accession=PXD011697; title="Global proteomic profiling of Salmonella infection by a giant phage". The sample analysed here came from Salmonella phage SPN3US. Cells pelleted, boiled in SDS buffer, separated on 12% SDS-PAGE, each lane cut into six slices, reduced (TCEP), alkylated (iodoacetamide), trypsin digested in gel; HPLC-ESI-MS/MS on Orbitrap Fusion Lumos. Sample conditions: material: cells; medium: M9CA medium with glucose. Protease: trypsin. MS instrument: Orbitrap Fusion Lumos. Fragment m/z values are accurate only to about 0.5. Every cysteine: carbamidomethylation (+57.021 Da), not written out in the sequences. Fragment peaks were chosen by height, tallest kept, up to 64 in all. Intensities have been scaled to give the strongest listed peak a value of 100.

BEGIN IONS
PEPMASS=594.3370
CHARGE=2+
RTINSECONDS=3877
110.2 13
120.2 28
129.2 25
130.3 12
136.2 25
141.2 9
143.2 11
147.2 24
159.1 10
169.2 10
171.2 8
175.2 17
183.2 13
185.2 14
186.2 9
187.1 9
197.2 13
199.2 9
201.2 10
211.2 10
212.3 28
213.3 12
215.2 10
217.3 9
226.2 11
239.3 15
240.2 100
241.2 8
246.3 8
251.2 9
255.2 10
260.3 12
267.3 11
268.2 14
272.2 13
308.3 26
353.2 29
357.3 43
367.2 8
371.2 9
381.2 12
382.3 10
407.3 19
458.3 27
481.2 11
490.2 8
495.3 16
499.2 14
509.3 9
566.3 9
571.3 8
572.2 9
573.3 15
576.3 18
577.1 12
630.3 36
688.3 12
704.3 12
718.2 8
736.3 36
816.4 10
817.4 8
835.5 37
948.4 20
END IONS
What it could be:
1. [+26.0157]-VNIVYDTPLK (fairly high)
Mods: an acetaldehyde adduct on the N-terminus; Calculated monoisotopic mass: 1186.6598 Da; Explained intensity: 35%; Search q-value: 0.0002; Source protein: SH3 fold domain-containing protein (SPN3US_0017, G5DEB0); Position in protein: 13-22; Order not shown by the fragments: V1-N2
Matched peaks: y1 147.2, y2 260.3, y3 357.3, y4 458.3, y5 573.3, y6 736.3, y7 835.5, y8 948.4, b2 240.2, b3 353.2, Y immonium 136.2